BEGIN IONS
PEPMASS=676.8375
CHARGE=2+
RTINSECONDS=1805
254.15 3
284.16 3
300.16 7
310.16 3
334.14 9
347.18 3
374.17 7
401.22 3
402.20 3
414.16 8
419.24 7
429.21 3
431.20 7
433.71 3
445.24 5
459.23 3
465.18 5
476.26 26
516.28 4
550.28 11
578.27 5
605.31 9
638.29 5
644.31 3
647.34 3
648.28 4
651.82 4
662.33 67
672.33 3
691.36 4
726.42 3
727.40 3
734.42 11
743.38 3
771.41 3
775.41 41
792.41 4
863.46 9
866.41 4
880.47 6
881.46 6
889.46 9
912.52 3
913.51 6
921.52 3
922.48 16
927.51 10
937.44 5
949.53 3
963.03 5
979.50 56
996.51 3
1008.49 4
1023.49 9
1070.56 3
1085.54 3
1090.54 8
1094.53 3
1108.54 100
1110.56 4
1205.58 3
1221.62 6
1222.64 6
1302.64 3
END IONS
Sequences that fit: {"MIEGFLGEGPFR": 0.99}
Calculated monoisotopic mass: 1351.6595 Da
Mass error: +0.7 ppm
Explained intensity: 65%
Bond coverage: 9 of 11
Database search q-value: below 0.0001
Taxon: Myxococcus xanthus
Neutral mass: 1351.660 Da
Ions assigned: 1108.54 = y10; 662.33 = y6; 979.50 = y9; 775.41 = y7; 476.26 = y4; 922.48 = y8; 605.31 = y5; 334.14 = EGF internal; 1090.54 = y10-H2O; 374.17 = b3; 419.24 = y3; 431.20 = b4; 300.16 = IEG internal; 1221.62 = y11; 578.27 = b5; 691.36 = b6; 644.31 = y6-H2O; 459.23 = y4-NH3
Probable second peptide in the scan: TAHQAEIDAAC[Carbamidomethyl]EAIDFIR (3+, m/z 677.65): 638.29 = b6; 734.42 = y6; 863.46 = y7; 937.44 = b9; 1023.49 = y8; 1094.53 = y9

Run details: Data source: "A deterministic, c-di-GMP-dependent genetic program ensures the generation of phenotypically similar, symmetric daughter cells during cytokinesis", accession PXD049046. The specimen is from Myxococcus xanthus. Conditions of this sample: material: cells; treatment: biotin 100 µM and cephalexin 35 µg/ml; time: 4 h; medium: 1% CTT liquid medium; extract: streptavidin enrichment of biotinylated proteins, on-bead tryptic digest. Proteolytic enzyme: trypsin. Setup: Orbitrap Exploris 480, HCD.